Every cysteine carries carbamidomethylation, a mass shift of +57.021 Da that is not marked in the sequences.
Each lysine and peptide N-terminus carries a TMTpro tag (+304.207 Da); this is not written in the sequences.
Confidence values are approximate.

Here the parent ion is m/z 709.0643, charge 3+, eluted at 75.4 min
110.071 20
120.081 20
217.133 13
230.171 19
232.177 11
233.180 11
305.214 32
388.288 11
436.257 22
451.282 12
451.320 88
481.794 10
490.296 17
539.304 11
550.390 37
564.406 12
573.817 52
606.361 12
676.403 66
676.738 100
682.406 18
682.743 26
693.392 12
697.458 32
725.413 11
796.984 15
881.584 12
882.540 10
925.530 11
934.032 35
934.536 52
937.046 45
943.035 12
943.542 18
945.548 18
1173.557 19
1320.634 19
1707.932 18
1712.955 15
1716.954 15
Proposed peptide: MLGSLRDS[+79.9663]ALFVK [confident]
Modifications: phosphorylation on S8; Elemental formula: C80[13C]14H160N19[15N]4O27PS; Explained intensity: 53%; Cleavages seen: 9 of 12; From protein: Cdc42 effector protein 4 (CDC42EP4, Q9H3Q1); Location: 102-114; Precursor neutral mass: 2124.171 Da; Order taken from the database: L2-G3, L5-R6, A9-L10
Peak annotations:
676.738: precursor-H3PO4^3+ M+1
451.320: y1
676.403: precursor-H3PO4^3+
573.817: b8-H3PO4^2+
550.390: y2
305.214: whole tag
697.458: y3
436.257: b1
120.081: F immonium
945.548: b6-NH3
881.584: y5
606.361: b3
693.392: b4
539.304: b7^2+
481.794: b6^2+

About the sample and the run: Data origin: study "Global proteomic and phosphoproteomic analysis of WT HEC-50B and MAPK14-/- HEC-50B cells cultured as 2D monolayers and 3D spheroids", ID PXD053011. Origin (species): Homo sapiens. Experimental condition: strain: HEC-50B; material: cells; time: 12 days culture; extract: phosphopeptides (Fe-NTA enrichment); mixed conditions: wild type and MAPK14 knockout, 2D monolayer and 3D spheroid; fraction: 1. Enzyme used for proteolysis: trypsin. Measured on Orbitrap Exploris 480 (HCD).